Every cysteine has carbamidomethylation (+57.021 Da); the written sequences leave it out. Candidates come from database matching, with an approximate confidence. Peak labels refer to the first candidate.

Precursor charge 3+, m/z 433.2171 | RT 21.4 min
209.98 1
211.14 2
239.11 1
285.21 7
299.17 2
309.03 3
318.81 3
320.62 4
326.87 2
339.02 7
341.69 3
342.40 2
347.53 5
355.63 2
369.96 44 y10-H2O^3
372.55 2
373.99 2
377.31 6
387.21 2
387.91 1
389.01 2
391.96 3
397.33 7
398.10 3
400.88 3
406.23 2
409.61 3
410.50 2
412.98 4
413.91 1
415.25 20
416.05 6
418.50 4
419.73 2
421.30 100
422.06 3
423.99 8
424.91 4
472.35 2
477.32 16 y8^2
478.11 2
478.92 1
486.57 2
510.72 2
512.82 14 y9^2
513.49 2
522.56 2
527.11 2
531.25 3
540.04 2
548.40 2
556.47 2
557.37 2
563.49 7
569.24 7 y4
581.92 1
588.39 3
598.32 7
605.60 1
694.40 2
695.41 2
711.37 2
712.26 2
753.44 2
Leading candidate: DGTATVAIPHCR (almost certain, 99%)
Formula: C53H88N18O18S | Share of listed intensity explained: 22% | Cleavages seen: 3 of 11 | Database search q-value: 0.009 | Organism: Trypanosoma brucei | Neutral mass: 1296.629 Da | Residues whose order the peaks leave open: D1-T3, T5-I8, P9-R12

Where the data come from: Derived from Trypanosoma brucei. Conditions of this sample: material: cell lysate; treatment: affinity pull-down with TbUMSBP2 bait; extract: high-salt eluate, SDS-PAGE gel band, tryptic digest. The protease here was trypsin. Tandem mass spectra were obtained on LTQ Orbitrap by means of CID fragmentation. Low-resolution MS/MS; allow 0.5 m/z on fragment masses.